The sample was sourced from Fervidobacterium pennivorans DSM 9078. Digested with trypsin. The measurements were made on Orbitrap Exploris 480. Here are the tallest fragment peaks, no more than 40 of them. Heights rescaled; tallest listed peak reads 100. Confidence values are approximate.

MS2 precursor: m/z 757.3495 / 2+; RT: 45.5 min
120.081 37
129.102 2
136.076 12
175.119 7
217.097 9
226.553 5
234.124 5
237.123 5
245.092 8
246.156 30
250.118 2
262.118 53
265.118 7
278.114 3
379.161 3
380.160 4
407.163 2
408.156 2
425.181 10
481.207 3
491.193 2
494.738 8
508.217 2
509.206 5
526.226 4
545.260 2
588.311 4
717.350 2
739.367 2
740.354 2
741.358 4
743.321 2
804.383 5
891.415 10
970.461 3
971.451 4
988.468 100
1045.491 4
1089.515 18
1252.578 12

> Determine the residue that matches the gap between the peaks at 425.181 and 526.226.
They sit 101.045 apart, and that matches threonine (T) (residue mass 101.048).

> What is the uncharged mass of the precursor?
Taking the proton mass 1.00728 off the m/z and then multiplying by 2 gives 1512.684 Da.

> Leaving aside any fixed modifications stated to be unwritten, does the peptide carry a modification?
No.

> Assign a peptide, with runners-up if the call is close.
FNYTPSSENIDAR 0.99

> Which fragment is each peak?
* 175.119 = y_1
* 246.156 = y_2
* 588.311 = y_5
* 717.350 = y_6
* 804.383 = y_7
* 891.415 = y_8
* 988.468 = y_9
* 494.738 = y_9²⁺
* 1089.515 = y_10
* 545.260 = y_10²⁺
* 1252.578 = y_11
* 262.118 = b_2
* 425.181 = b_3
* 526.226 = b_4
* 970.461 = y_9-H2O
* 245.092 = b_2-NH3
* 408.156 = b_3-NH3
* 508.217 = b_4-H2O
* 509.206 = b_4-NH3
* 234.124 = a_2
* 237.123 = internal YT-CO
* 250.118 = internal NY-CO
* 265.118 = internal YT
* 278.114 = internal NY
* 379.161 = internal NYT
* 120.081 = immonium F
* 136.076 = immonium Y